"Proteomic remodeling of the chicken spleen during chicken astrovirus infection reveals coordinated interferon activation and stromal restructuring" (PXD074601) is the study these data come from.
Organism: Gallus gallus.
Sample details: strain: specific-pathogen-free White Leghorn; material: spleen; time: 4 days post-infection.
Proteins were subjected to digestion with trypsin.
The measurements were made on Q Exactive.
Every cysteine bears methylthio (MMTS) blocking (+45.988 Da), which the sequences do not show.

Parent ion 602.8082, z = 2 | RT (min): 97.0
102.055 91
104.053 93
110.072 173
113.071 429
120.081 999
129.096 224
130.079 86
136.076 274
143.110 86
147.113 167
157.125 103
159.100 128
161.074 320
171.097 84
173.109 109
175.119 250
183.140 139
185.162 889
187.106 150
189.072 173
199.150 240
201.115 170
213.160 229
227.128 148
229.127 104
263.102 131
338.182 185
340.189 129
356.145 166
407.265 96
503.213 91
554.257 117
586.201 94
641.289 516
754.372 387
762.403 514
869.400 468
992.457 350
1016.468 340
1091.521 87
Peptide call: IVDDPEEFLK
ID confidence: near certain
Modified residues: none | Chemical formula: C55H85N11O19 | Mass error: -0.4 ppm | Bonds covered: 5 of 9 | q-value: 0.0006 | Species: Gallus gallus | Precursor neutral mass: 1203.602 Da | Residues whose order the peaks leave open: P5-E7, F8-L9
Peak labels: y1 = 147.113 | y3 = 407.265 | y6 = 762.403 | y8 = 992.457 | y9 = 1091.521 | b2 = 213.160 | a2 = 185.162 | internal PEE = 356.145 | internal PEEF = 503.213 | E immonium = 102.055 | F immonium = 120.081